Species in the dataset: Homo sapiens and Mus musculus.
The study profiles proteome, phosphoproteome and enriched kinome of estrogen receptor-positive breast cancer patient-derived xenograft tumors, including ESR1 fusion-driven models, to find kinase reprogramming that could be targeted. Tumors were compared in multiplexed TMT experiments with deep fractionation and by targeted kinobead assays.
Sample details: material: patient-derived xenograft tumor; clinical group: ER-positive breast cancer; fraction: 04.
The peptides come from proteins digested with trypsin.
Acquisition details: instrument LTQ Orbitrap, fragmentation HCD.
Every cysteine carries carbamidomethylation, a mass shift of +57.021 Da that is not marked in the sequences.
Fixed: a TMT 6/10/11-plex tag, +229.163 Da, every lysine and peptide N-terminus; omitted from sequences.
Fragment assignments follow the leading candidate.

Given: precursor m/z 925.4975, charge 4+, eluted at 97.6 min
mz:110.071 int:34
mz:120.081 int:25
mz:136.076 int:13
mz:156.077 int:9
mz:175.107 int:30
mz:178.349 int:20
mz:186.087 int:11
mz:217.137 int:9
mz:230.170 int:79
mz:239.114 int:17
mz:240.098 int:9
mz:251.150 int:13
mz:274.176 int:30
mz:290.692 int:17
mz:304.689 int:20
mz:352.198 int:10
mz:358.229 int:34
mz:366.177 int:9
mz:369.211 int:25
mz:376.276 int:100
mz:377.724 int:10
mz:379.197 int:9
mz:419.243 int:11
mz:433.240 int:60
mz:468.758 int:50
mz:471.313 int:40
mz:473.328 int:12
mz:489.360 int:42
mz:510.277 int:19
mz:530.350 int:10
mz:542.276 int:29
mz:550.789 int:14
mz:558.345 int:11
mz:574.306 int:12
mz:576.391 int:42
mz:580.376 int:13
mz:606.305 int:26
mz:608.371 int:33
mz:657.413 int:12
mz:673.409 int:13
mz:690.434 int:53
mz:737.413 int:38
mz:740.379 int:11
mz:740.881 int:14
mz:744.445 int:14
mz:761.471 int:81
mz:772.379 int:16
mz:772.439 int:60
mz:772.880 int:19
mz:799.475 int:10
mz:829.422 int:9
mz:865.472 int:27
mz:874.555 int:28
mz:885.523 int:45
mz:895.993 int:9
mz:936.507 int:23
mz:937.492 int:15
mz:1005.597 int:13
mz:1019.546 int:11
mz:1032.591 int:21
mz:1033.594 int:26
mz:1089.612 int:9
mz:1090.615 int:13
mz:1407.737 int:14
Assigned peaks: y1+ 376.276; y2+ 489.360; y3+ 576.391; y4+ 690.434; y5+ 761.471; y6+ 874.555; y7+ 1005.597; b1+ 358.229; b2+ 471.313; b3+ 608.371; b3++ 304.689; b4+ 737.413; b4++ 369.211; b5+ 865.472; b5++ 433.240; b6+ 936.507; b6++ 468.758; b7++ 542.276; b8++ 606.305; b11++ 772.379; y4-NH3+ 673.409; y5-NH3+ 744.445; b7-CH4SO+ 1019.546; a3+ 580.376; int. GQ 186.087; int. TH 239.114; int. LH 251.150; int. LTH 352.198; int. HLD 366.177; imm. H 110.071; imm. F 120.081; cleaved tag 230.170; b11++ iso1 772.880
Best hit: QLHEQAM(+15.99)QFGQLLTHLDTTQQMIANSLK, probability 90%
Modified residues: oxidation on M7
Explained intensity: 67%
Species: Homo sapiens